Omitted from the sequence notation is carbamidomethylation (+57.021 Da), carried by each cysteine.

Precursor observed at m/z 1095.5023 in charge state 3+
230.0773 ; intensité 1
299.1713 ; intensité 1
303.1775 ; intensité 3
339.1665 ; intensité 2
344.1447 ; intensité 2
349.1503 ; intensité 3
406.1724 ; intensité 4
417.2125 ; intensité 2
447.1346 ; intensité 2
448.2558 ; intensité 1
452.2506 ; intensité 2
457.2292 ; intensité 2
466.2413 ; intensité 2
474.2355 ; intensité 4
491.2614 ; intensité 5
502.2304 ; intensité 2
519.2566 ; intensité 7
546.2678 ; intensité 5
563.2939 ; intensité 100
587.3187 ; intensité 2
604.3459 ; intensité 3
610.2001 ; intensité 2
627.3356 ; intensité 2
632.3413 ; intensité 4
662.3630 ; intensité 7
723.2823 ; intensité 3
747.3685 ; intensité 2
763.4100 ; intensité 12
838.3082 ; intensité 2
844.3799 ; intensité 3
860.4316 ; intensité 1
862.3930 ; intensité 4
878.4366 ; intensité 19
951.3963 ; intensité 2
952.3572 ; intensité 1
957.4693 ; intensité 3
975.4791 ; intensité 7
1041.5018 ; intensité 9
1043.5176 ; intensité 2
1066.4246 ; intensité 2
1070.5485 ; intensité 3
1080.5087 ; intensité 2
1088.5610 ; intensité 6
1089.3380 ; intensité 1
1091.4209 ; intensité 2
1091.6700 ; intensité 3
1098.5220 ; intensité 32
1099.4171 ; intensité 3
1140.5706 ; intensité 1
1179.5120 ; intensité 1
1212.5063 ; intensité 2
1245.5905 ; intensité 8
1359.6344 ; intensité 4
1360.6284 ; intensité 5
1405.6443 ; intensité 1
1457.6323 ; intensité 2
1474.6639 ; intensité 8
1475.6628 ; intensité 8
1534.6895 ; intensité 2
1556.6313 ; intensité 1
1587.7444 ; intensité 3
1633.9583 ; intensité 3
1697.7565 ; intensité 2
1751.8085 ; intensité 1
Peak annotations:
* 230.0773 = int(N(+0.98)N)
* 299.1713 = int(QGL)
* 303.1775 = y2
* 344.1447 = int(IDD)
* 349.1503 = b3
* 406.1724 = b4
* 447.1346 = int(N(+0.98)SDE)
* 457.2292 = int(LIDD)
* 466.2413 = y3
* 491.2614 = a5
* 502.2304 = b5-NH3
* 519.2566 = b5
* 546.2678 = y4-NH3
* 563.2939 = y4
* 604.3459 = a6
* 632.3413 = b6
* 662.3630 = y5
* 747.3685 = b7
* 763.4100 = y6
* 844.3799 = b8-H2O
* 860.4316 = y7-H2O
* 862.3930 = b8
* 878.4366 = y7
* 957.4693 = b9-H2O
* 975.4791 = b9
* 1041.5018 = y8
* 1070.5485 = b10-H2O
* 1080.5087 = y9-H2O
* 1088.5610 = b10
* 1098.5220 = y9
* 1245.5905 = y10
* 1359.6344 = y11
* 1360.6284 = y11 iso1
* 1405.6443 = b13
* 1457.6323 = y12-NH3
* 1474.6639 = y12
* 1475.6628 = y12 iso1
* 1534.6895 = b14
* 1587.7444 = y13
* 1697.7565 = b15
Sequence: GYQGLIDDLLN(+0.98)SDEYLN(+0.98)NFGYDTVPYQR (fair) or GYQGLIDDLLN(+0.98)SDEYLNN(+0.98)FGYDTVPYQR (speculative)
Observed mass: 3283.485 Da

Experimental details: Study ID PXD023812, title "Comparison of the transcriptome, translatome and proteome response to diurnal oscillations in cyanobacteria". Sampled organism(s): Synechocystis sp. PCC 6803 substr. GT-I. The sample: strain: PCC 6803 substrain GT-I; material: cells; medium: BG-11; setting: turbidostat photobioreactor, artificial day-night light regime, 7% CO2. Enzyme used for proteolysis: trypsin. The instrument in this experiment was Q Exactive HF; ions were fragmented by HCD.